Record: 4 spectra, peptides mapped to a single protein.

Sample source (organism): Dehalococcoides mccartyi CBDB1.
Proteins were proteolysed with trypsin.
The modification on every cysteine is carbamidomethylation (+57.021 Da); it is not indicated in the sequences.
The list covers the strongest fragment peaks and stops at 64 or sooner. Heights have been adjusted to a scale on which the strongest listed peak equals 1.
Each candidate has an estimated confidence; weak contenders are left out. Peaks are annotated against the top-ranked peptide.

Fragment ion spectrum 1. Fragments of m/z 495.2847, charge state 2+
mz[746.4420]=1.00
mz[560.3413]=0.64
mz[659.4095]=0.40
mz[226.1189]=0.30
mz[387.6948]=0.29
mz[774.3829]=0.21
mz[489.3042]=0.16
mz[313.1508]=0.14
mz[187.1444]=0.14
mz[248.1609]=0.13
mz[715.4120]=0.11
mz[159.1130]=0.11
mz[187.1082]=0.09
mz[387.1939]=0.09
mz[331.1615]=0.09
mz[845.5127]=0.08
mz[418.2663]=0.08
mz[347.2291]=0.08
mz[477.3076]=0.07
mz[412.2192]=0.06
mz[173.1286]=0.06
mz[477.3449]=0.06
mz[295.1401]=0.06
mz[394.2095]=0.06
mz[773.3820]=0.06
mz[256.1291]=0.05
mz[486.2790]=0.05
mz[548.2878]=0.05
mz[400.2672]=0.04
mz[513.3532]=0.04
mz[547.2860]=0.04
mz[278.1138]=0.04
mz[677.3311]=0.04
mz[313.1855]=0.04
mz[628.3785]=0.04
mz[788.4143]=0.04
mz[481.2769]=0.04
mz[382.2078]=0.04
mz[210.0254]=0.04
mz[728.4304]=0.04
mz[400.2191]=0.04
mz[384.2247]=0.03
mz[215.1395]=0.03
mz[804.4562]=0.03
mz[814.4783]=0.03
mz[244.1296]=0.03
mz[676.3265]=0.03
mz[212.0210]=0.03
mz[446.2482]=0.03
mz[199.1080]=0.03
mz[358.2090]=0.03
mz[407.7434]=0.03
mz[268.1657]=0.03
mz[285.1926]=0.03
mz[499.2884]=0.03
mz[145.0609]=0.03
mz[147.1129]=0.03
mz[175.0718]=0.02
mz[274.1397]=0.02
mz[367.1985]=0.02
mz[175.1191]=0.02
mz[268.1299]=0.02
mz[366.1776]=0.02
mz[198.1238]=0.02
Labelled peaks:
147.11  y1 +K
248.16  y2 +T
347.23  y3 +V
418.27  y4 +A
489.30  y5 +A
560.34  y6 +A
659.41  y7 +V
746.44  y8 +S
845.51  y9 +V
145.06  b2 +GS
244.13  b3 +V
331.16  b4 +S
728.43  y8-18
226.12  b3-18
313.15  b4-18
412.22  b5-18
486.28  p-18^2+
159.11  internal SV-28
187.11  internal SV
256.13  internal SVS-18
274.14  internal SVS
313.19  internal VAAA
Plausible peptides:
* GSVSVAAAVTK (99%)

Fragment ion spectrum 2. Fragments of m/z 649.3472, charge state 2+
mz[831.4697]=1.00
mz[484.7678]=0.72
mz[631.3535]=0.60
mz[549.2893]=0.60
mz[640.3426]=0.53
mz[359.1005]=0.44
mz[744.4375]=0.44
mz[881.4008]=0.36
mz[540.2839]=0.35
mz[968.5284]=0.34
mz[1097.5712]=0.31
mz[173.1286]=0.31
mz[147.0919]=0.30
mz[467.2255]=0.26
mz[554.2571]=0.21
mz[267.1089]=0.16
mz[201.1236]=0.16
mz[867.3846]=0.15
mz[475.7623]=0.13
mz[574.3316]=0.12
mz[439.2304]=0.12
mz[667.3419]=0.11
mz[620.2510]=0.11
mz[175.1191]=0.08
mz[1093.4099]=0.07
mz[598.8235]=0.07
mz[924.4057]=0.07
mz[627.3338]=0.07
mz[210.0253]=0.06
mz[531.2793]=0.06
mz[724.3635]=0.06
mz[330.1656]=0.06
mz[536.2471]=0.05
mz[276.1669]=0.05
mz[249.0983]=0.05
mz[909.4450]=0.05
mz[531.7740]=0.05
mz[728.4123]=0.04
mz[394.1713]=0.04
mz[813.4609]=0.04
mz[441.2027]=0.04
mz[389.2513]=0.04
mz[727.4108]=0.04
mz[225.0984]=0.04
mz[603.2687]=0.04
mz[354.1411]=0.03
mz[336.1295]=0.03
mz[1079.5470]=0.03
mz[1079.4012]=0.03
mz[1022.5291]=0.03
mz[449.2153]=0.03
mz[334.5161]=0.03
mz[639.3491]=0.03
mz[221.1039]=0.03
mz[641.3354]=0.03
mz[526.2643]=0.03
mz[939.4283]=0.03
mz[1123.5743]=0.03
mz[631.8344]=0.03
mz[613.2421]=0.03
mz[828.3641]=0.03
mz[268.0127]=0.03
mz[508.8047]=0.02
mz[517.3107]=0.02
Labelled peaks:
175.12  y1 +R
276.17  y2 +T
389.25  y3 +L
517.31  y4 +Q
574.33  y5 +G
631.35  y6 +G
744.44  y7 +L
831.47  y8 +S
968.53  y9 +H
484.77  y9^2+
1097.57  y10 +E
549.29  y10^2+
598.82  y11^2+ +V
201.12  b2 +TV
330.17  b3 +E
467.23  b4 +H
554.26  b5 +S
667.34  b6 +L
724.36  b7 +G
909.45  b9 +GQ
1022.53  b10 +L
1123.57  b11 +T
727.41  y7-17
813.46  y8-18
475.76  y9-18^2+
540.28  y10-18^2+
449.22  b4-18
536.25  b5-18
173.13  a2
439.23  a4
526.26  a5
639.35  a6
640.34  p-18^2+
225.10  internal HS
249.10  internal EH-18
267.11  internal EH
336.13  internal EHS-18
354.14  internal EHS
Plausible peptides:
* TVEHSLGGQLTR (99%)

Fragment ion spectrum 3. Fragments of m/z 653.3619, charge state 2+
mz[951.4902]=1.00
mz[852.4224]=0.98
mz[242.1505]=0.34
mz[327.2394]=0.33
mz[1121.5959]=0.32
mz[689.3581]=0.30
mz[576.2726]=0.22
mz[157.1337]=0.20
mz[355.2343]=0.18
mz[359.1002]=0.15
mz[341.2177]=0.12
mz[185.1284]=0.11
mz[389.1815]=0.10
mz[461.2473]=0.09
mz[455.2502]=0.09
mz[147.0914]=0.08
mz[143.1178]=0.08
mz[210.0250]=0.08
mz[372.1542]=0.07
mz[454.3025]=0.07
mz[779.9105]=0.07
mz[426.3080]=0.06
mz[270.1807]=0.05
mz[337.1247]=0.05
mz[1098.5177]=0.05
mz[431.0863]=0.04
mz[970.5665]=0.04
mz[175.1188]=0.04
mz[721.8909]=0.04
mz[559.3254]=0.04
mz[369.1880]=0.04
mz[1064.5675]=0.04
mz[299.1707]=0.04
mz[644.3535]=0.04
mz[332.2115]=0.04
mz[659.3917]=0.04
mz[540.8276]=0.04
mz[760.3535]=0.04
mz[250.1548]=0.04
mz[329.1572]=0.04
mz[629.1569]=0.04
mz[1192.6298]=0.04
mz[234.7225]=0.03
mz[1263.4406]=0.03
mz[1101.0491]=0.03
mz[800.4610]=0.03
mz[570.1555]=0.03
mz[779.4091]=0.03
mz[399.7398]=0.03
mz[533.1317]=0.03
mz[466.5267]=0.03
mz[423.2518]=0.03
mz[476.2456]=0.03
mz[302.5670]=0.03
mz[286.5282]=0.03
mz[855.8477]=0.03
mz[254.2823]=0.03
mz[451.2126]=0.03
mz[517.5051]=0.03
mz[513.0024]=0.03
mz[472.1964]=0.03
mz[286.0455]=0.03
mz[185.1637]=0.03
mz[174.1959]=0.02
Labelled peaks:
175.12  y1 +R
461.25  y4 +SQA
576.27  y5 +D
689.36  y6 +L
852.42  y7 +Y
951.49  y8 +V
476.25  y8^2+
1064.57  y9 +I
1121.60  y10 +G
185.13  b2 +AL
242.15  b3 +G
355.23  b4 +I
454.30  b5 +V
157.13  a2
327.24  a4
426.31  a5
644.35  p-18^2+
270.18  internal GIV
Plausible peptides:
* ALGIVYLDSQAR (99%)

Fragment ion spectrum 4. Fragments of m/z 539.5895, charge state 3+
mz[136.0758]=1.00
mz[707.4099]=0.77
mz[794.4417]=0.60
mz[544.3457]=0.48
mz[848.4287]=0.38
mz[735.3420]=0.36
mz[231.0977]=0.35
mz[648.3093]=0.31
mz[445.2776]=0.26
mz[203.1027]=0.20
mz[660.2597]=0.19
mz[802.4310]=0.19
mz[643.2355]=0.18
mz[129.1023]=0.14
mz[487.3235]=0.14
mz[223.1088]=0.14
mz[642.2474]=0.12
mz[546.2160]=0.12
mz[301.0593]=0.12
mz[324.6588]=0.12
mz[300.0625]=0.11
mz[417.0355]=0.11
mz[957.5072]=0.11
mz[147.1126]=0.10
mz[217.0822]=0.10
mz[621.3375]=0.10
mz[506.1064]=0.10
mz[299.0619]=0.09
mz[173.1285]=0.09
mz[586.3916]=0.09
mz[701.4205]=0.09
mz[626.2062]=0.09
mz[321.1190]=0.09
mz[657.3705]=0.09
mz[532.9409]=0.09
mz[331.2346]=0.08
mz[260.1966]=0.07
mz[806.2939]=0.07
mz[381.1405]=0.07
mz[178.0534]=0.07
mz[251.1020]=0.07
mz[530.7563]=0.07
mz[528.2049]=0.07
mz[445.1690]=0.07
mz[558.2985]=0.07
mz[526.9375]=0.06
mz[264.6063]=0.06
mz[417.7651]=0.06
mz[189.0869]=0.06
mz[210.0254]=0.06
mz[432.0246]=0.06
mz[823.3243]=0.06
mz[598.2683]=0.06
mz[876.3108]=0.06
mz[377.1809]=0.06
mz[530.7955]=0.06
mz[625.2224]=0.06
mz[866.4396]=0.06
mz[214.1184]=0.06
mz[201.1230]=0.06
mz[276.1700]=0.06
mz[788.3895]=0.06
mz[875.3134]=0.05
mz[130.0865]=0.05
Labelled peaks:
147.11  y1 +K
260.20  y2 +I
331.23  y3 +A
445.28  y4 +N
544.35  y5 +V
707.41  y6 +Y
794.44  y7 +S
957.51  y8 +Y
217.08  b2 +TD
445.17  b4 +NN
546.22  b5 +T
660.26  b6 +N
823.32  b7 +Y
129.10  y1-18
130.09  y1-17
528.20  b5-18
642.25  b6-18
643.24  b6-17
806.29  b7-17
189.09  a2
214.12  internal VN
223.11  internal YS-28
251.10  internal YS
377.18  internal YVN
136.08  imm. Y
Plausible peptides:
* TDNNTNYSYVNAIK (99%)

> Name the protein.
Formate dehydrogenase, major subunit (fdnG, A0A916KLL6).

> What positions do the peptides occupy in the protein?
ALGIVYLDSQAR (180-191), TDNNTNYSYVNAIK (520-533), TVEHSLGGQLTR (857-868), GSVSVAAAVTK (907-917).

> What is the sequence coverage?
5% of the protein: 49 of 993 residues.